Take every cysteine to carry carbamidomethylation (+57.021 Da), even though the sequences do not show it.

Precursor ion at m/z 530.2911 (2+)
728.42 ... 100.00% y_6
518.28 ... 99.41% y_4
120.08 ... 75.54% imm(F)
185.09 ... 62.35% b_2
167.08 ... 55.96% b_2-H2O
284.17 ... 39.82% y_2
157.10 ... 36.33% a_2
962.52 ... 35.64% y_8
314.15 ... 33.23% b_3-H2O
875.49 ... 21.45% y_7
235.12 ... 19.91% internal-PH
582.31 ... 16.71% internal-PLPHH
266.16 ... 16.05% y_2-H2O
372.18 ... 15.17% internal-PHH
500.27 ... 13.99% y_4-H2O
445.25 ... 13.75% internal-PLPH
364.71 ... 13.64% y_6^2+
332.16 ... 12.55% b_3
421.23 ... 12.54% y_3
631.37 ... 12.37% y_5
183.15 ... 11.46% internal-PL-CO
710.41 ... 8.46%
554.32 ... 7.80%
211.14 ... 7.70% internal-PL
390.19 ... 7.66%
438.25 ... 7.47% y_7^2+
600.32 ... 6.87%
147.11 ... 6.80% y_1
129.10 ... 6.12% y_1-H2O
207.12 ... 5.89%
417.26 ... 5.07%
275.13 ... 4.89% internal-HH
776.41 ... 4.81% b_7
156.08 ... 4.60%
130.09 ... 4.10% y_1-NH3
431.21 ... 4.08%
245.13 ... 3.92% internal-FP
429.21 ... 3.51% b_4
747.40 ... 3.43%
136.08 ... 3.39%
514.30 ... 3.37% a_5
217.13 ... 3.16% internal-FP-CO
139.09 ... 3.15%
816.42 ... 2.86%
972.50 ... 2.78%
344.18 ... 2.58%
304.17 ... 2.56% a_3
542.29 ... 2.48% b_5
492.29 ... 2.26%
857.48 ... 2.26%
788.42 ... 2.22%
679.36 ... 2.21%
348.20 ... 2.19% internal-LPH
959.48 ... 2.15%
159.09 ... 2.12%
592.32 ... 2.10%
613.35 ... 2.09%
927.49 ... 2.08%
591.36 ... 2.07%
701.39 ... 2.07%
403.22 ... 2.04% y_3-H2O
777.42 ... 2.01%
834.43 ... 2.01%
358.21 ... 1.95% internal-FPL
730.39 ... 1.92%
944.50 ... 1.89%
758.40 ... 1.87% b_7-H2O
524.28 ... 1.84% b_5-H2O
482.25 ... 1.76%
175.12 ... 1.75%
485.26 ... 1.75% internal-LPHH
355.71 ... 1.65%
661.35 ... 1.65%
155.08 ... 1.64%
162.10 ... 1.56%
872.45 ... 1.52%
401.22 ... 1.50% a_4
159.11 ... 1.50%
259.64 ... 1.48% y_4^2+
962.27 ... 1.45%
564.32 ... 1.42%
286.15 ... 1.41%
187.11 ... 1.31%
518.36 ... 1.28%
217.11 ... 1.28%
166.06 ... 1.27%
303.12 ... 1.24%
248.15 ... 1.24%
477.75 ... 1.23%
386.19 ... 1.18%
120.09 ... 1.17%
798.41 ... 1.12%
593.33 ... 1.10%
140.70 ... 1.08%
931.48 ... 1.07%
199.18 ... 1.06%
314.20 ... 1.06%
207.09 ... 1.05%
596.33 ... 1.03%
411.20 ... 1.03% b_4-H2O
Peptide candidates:
1) PSFPLPHHK | 0.99
Elemental formula: C51H74N14O11
Error: +1.4 ppm
Bonds covered: 8 of 8
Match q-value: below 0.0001
Termini: one end was not made by the enzyme
Stretches of unproven order: none

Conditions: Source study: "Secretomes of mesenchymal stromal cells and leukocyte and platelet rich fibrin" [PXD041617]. Source species: Homo sapiens. Conditioned media (48 h supplement-free culture or L-PRF), 3 kDa ultrafiltration, BCA assay, 10 µg protein trypsin digested; 0.5 µg peptides on Ultimate 3000 nano-LC with Orbitrap Exploris 480, label-free quantitation. Sample details: material: L-PRF conditioned medium; extract: conditioned medium, 3 kDa ultrafiltration. Digest: trypsin. These are HCD spectra.